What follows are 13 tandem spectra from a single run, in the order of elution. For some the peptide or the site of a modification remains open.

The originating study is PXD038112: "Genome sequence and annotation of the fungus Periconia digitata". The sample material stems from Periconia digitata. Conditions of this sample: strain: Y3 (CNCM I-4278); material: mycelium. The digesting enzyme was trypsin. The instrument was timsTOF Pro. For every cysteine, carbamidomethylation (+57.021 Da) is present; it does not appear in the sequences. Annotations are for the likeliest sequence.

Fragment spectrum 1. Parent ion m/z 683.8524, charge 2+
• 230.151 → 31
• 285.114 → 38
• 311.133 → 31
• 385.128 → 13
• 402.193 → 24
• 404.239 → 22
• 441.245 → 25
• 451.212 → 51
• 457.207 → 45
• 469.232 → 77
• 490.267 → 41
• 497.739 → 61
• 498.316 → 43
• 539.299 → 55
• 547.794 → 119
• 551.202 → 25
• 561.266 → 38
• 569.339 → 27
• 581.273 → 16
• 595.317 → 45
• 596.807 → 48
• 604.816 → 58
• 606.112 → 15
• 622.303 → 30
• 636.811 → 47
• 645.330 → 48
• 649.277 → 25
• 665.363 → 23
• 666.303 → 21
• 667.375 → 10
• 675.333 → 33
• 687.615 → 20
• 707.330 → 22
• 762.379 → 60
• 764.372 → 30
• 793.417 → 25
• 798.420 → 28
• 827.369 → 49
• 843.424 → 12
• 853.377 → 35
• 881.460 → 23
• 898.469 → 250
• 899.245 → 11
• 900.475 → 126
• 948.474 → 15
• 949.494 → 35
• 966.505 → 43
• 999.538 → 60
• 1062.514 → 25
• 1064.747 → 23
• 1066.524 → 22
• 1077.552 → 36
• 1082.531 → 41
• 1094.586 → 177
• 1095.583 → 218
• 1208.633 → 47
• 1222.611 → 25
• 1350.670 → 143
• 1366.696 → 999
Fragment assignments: y5 = 569.339, y9 = 898.469, y11 = 1094.586, y11++ = 547.794, y12 = 1208.633, y12++ = 604.816, b5 = 469.232, y7-H2O = 665.363, y9-NH3 = 881.460, y10-H2O++ = 490.267, y11-NH3 = 1077.552, b7-H2O = 666.303, b12-NH3 = 1066.524, a5 = 441.245, p-NH3++ = 675.333, p = 1366.696, y11 M+1 = 1095.583
Top hit: SANPVTNGGALTHK
Conf.: 0.70

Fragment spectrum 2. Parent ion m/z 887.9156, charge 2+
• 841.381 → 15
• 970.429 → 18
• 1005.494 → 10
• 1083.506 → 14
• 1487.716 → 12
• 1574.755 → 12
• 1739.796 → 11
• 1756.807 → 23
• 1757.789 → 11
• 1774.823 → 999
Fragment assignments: y8 = 841.381, y9 = 970.429, y10 = 1083.506, y13 = 1487.716, y14 = 1574.755, b9 = 1005.494, p = 1774.823
Top hit: AESLQYLEAEHNGASR
Conf.: 0.90

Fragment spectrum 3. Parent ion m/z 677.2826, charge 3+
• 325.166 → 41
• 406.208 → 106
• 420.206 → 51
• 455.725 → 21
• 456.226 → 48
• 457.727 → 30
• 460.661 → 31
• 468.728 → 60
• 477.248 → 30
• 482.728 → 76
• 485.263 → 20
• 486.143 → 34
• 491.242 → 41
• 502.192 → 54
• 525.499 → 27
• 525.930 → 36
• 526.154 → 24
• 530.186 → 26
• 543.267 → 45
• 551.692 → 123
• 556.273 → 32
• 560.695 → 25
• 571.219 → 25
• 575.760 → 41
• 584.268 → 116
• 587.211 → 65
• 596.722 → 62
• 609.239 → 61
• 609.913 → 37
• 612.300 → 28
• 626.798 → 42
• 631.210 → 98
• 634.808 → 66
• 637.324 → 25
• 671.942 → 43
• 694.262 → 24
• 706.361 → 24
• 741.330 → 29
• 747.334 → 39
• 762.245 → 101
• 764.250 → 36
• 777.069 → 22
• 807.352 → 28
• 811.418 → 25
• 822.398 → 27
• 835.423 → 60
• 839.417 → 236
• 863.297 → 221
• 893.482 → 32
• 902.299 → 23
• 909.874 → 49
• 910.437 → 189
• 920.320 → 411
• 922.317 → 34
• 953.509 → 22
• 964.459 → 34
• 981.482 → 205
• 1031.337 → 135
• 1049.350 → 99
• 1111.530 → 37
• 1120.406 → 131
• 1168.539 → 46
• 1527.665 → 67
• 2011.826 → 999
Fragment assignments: y5 = 631.210, y6 = 762.245, y7 = 863.297, y8 = 920.320, y8++ = 460.661, y9 = 1049.350, y10 = 1120.406, y10++ = 560.695, b9 = 839.417, b9++ = 420.206, b10 = 910.437, b10++ = 455.725, b11 = 981.482, b11++ = 491.242, b13++ = 584.268, b14++ = 634.808, y8-H2O = 902.299, y9-H2O = 1031.337, y10-H2O++ = 551.692, y11-H2O++ = 587.211, y13-NH3++ = 694.262, b9-NH3 = 822.398, b11-NH3 = 964.459, b11-NH3++ = 482.728, b13-NH3++ = 575.760, a9 = 811.418
Top hit: FGGLHGGNVAAEGTMECEGH
Conf.: 0.90

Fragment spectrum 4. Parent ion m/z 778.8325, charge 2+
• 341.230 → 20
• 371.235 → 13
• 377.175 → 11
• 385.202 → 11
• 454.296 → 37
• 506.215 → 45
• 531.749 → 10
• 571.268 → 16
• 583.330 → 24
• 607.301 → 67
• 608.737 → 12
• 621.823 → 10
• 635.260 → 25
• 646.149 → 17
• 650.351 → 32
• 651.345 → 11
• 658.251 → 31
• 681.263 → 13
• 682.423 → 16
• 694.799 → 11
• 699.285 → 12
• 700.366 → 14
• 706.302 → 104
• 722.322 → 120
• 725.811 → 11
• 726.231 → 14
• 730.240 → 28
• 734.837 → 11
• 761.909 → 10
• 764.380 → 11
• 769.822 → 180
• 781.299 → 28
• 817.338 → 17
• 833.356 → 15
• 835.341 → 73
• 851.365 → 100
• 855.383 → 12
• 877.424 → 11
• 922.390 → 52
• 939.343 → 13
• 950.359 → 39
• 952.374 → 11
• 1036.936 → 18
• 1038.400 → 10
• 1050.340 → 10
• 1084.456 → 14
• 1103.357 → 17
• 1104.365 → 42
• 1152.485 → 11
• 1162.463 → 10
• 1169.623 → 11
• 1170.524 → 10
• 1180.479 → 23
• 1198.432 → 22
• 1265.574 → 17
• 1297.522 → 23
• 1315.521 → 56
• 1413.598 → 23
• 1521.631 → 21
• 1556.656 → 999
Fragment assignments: y3 = 377.175, y4 = 506.215, y5 = 635.260, y6 = 706.302, y7 = 835.341, y8 = 950.359, y9 = 1103.357, y10++ = 608.737, y11 = 1315.521, y11++ = 658.251, b4 = 454.296, b5 = 607.301, b6 = 722.322, b7 = 851.365, b8 = 922.390, b10 = 1180.479, y7-H2O = 817.338, y10-H2O = 1198.432, y11-H2O = 1297.522, b7-H2O = 833.356, b10-H2O = 1162.463, a10 = 1152.485, p-H2O++ = 769.822, p = 1556.656
Top hit: IQVLEDEAEESDR + an aluminium ion in place of three protons (+23.958 Da) (site open)
Conf.: 0.90

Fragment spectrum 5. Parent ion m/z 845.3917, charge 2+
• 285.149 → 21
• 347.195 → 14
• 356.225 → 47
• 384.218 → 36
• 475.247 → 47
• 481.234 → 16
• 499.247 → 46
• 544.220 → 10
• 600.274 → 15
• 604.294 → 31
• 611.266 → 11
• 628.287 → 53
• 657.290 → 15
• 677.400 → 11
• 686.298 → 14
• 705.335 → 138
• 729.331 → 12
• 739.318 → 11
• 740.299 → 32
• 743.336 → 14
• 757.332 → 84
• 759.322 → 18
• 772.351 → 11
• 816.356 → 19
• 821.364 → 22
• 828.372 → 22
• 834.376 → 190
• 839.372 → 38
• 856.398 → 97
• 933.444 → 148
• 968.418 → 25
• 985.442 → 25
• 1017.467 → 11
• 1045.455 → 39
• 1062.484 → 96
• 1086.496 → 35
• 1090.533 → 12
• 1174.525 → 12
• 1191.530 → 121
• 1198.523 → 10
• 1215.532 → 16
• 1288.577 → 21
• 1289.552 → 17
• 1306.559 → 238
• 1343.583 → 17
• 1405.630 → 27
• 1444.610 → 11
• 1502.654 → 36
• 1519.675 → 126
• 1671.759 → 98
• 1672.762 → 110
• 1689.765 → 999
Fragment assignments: y3 = 347.195, y4 = 475.247, y5 = 604.294, y6 = 705.335, y7 = 834.376, y8 = 933.444, y9 = 1062.484, y10 = 1191.530, y11 = 1306.559, y12 = 1405.630, y13 = 1519.675, b3 = 285.149, b4 = 384.218, b5 = 499.247, b6 = 628.287, b7 = 757.332, b8 = 856.398, b9 = 985.442, b10 = 1086.496, b11 = 1215.532, b12 = 1343.583, y7-H2O = 816.356, y9-NH3 = 1045.455, y13-NH3 = 1502.654, b5-H2O = 481.234, b6-NH3 = 611.266, b7-H2O = 739.318, b7-NH3 = 740.299, b8-NH3 = 839.372, b9-NH3 = 968.418, a4 = 356.225, a7 = 729.331, p = 1689.765
Top hit: GLNVDEEVETEQEAK
Conf.: 0.99

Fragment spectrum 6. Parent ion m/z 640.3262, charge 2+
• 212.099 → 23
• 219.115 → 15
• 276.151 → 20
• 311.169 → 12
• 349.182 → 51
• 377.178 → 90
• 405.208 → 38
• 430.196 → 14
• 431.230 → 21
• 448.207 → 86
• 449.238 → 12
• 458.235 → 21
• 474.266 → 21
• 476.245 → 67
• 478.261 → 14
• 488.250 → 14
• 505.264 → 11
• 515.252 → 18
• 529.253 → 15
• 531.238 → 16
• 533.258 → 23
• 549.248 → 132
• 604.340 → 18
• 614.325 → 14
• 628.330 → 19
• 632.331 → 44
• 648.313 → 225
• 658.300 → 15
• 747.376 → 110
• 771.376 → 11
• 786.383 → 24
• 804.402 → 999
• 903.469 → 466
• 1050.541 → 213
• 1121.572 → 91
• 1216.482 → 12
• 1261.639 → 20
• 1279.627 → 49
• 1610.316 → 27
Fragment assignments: y2 = 276.151, y4 = 448.207, y5 = 549.248, y6 = 648.313, y7 = 747.376, y8 = 804.402, y9 = 903.469, y10 = 1050.541, y11 = 1121.572, b4 = 377.178, b5 = 476.245, b6 = 533.258, b7 = 632.331, y4-H2O = 430.196, y5-H2O = 531.238, y8-H2O = 786.383, b3-H2O = 212.099, b5-H2O = 458.235, b6-H2O = 515.252, b7-H2O = 614.325, a4 = 349.182, a7 = 604.340, internal SAFV = 405.208
Top hit: ASAFVGVVTGDEK
Conf.: 0.99

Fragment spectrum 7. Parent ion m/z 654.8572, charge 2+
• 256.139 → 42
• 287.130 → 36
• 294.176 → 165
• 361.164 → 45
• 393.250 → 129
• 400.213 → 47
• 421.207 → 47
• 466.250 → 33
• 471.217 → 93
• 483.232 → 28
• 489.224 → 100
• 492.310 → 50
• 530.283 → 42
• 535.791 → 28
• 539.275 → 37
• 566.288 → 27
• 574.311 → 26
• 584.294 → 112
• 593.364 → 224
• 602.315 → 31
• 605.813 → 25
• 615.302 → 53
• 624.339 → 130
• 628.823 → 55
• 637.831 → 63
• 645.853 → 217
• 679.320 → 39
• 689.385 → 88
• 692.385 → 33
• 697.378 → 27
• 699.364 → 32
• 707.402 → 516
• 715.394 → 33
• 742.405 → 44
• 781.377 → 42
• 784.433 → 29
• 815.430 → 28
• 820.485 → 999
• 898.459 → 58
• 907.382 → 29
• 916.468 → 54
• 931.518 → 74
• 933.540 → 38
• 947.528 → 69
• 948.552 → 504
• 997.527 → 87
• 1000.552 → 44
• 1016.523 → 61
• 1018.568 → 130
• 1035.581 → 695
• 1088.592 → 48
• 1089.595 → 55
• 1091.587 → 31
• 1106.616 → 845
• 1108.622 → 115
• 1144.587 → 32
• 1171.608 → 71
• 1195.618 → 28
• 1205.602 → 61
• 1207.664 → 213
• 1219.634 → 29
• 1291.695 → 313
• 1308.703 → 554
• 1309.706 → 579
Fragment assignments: y2 = 294.176, y3 = 393.250, y4 = 492.310, y5 = 593.364, y6 = 707.402, y7 = 820.485, y8 = 948.552, y9 = 1035.581, y10 = 1106.616, y11 = 1207.664, b5 = 489.224, b6 = 602.315, b9 = 916.468, y6-H2O = 689.385, y8-NH3 = 931.518, y9-NH3 = 1018.568, y10-H2O = 1088.592, y10-NH3 = 1089.595, b5-H2O = 471.217, b6-H2O = 584.294, b9-H2O = 898.459, b10-H2O = 997.527, b11-H2O = 1144.587, p-H2O++ = 645.853, p = 1308.703, p M+1 = 1309.706
Top hit: TTASQLNTVVFK
Conf.: 0.99

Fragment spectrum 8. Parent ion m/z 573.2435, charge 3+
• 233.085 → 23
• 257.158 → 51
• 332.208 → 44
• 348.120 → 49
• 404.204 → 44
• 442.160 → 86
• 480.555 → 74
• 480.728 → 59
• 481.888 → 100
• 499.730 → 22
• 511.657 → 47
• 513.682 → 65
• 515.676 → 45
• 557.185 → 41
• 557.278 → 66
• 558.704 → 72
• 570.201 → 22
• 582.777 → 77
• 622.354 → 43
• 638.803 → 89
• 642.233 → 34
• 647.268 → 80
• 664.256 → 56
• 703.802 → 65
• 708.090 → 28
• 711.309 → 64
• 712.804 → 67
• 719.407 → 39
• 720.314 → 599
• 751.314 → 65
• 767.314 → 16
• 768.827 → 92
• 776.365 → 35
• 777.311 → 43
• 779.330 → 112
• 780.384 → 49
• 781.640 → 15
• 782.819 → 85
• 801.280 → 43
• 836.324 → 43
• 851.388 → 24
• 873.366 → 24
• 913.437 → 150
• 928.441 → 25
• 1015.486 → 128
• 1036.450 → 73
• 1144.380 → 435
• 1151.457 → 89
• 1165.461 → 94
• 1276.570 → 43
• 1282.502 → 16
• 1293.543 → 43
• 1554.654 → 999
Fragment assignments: y3 = 404.204, y7 = 776.365, y8 = 913.437, y11 = 1276.570, y11++ = 638.803, y12++ = 720.314, y13 = 1554.654, b3 = 442.160, b4 = 557.185, y2-H2O = 257.158, y12-H2O++ = 711.309, y13-H2O++ = 768.827, b13-H2O++ = 777.311
Top hit: YDYDFTHGLSDEQK
Conf.: 0.80

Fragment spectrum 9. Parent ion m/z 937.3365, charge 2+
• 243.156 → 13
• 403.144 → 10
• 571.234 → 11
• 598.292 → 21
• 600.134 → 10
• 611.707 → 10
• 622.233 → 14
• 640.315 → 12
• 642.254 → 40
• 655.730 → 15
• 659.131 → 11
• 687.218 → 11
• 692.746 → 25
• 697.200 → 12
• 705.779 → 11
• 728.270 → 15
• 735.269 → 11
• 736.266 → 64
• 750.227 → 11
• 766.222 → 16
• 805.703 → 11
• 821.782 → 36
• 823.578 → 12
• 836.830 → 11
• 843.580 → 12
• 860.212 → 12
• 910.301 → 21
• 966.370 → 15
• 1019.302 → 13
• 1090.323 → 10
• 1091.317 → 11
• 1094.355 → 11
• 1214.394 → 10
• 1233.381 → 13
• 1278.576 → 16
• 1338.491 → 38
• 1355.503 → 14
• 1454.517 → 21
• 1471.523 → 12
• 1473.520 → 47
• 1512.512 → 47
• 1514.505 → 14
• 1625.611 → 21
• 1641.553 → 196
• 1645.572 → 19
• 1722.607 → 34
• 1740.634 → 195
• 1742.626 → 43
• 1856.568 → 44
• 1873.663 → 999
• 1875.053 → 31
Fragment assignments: y5 = 622.233, y9 = 1019.302, y10 = 1090.323, y15 = 1471.523, b4 = 403.144, b6 = 571.234, b12 = 1094.355, b16 = 1512.512, b17 = 1641.553, b18 = 1740.634, y12-H2O = 1214.394, b18-H2O = 1722.607, p = 1873.663, y10 M+1 = 1091.317
Top hit: SDEAPAAAAAGESAMEEVD with an iron(III) ion in place of three protons (+52.911 Da) (unlocalised)
Conf.: 0.90

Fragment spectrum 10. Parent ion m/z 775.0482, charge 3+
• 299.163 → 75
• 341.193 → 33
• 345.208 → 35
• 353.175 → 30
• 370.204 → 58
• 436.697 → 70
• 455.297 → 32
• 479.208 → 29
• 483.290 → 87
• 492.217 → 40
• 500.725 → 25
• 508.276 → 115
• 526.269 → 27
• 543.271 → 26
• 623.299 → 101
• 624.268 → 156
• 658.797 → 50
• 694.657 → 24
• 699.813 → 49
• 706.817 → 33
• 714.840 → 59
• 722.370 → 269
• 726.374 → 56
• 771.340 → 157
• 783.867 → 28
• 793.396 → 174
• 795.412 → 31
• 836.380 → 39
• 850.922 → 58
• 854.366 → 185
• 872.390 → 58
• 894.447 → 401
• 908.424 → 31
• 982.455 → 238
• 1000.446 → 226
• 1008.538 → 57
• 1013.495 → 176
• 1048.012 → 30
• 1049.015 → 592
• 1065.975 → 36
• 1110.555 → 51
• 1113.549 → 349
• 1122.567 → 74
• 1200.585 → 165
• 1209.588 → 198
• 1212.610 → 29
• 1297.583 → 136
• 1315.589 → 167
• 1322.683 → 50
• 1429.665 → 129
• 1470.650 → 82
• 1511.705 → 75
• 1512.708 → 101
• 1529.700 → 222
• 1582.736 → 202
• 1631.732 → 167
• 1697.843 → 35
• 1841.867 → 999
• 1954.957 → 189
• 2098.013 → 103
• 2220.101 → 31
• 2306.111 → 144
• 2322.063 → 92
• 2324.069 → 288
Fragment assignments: y3 = 345.208, y4 = 508.276, y5 = 623.299, y6 = 722.370, y7 = 793.396, y8 = 894.447, y10 = 1122.567, y11 = 1209.588, y12 = 1322.683, b6 = 624.268, b7 = 771.340, b8 = 872.390, b8++ = 436.697, b9 = 1000.446, b9++ = 500.725, b10 = 1113.549, b12 = 1315.589, b13++ = 714.840, b14 = 1529.700, y6-NH3++ = 353.175, b8-H2O = 854.366, b9-NH3++ = 492.217, b12-H2O = 1297.583, b14-H2O = 1511.705, b14-NH3 = 1512.708, b15-H2O = 1582.736
Top hit: NHTAAEFTQISDITAVDYPTK with an M+1 precursor
Conf.: 0.99

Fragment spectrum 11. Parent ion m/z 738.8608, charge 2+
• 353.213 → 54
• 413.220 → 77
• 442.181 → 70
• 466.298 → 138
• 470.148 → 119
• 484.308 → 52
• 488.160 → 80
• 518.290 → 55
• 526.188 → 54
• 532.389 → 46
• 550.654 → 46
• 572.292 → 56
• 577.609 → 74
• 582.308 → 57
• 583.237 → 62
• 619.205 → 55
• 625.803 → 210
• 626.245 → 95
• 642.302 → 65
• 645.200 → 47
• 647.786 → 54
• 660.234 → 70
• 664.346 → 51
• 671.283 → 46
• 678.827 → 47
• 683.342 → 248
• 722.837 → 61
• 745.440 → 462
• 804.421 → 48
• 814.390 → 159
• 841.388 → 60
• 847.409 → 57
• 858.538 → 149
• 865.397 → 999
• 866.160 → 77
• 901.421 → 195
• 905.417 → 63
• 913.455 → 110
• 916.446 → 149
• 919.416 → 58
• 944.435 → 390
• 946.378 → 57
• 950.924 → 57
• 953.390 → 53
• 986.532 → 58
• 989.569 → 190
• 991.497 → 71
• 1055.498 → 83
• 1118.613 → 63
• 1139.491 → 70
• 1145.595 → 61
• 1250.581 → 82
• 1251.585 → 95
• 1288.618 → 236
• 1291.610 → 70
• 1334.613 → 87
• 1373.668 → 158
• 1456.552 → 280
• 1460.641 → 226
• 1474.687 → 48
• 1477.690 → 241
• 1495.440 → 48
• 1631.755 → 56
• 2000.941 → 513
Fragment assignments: y7 = 745.440, y8 = 858.538, y9 = 989.569, y10 = 1118.613, b4 = 488.160, b5 = 619.205, b8 = 946.378, b4-H2O = 470.148
Top hit: EDNEMIDVIAVTK
Conf.: 0.90

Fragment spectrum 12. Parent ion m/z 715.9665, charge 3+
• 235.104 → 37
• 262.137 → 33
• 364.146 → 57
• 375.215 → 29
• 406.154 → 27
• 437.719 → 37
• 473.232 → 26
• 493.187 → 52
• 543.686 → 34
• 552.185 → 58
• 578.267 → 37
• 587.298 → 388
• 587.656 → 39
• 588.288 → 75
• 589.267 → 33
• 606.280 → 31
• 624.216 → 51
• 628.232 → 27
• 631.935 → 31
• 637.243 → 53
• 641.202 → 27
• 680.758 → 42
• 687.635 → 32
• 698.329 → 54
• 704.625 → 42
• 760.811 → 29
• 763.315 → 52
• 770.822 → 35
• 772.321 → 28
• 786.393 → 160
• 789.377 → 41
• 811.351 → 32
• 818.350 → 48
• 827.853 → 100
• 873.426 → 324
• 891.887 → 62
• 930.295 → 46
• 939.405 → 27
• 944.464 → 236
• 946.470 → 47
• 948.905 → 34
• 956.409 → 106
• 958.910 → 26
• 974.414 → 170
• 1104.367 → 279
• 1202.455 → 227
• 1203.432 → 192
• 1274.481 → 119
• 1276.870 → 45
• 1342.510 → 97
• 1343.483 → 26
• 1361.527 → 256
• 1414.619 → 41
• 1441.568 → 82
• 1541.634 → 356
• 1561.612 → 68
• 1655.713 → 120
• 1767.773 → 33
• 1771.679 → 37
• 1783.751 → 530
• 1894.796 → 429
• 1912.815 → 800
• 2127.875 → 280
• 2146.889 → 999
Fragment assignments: y2 = 262.137, y3 = 375.215, y5 = 587.298, y7 = 786.393, y8 = 873.426, y9 = 944.464, y14++ = 770.822, y16++ = 891.887, y17++ = 956.409, b2 = 235.104, b3 = 364.146, b4 = 493.187, b5 = 606.280, b10 = 1202.455, b16 = 1771.679, y4-NH3 = 473.232, y6-NH3 = 698.329, y11-NH3++ = 578.267, y15-H2O++ = 818.350, y17-NH3 = 1894.796, b12-H2O = 1342.510
Top hit: SFEELTVDEVASAQPDIDK plus an iron(III) ion in place of three protons (+52.911 Da), site not determined
Conf.: 0.90

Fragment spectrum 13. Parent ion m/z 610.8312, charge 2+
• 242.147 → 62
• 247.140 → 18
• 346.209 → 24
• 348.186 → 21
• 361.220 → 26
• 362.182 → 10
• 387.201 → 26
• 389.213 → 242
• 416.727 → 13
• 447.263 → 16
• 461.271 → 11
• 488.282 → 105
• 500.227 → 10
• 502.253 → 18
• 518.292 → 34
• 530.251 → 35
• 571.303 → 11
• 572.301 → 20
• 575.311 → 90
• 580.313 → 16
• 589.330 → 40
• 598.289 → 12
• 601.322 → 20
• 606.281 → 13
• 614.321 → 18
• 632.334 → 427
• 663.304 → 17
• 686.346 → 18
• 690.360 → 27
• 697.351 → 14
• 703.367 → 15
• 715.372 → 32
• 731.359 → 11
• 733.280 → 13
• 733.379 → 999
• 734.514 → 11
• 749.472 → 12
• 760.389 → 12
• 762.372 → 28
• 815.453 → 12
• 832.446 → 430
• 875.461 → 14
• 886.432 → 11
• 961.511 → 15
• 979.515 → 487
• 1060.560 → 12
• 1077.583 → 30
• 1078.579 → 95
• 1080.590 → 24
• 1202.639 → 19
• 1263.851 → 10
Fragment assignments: y5 = 461.271, y6 = 518.292, y7 = 575.311, y8 = 632.334, y9 = 733.379, y10 = 832.446, y10++ = 416.727, y11 = 979.515, y12 = 1078.579, b2 = 242.147, b3 = 389.213, b4 = 488.282, b5 = 589.330, b7 = 703.367, b8 = 760.389, y8-H2O = 614.321, y9-H2O = 715.372, y11-H2O = 961.511, y12-H2O = 1060.560, b10-H2O = 886.432, a3 = 361.220, internal VF = 247.140, internal VFV = 346.209
Top hit: [+43.0058]-VVFVTGGGSGIGK
Conf.: 0.80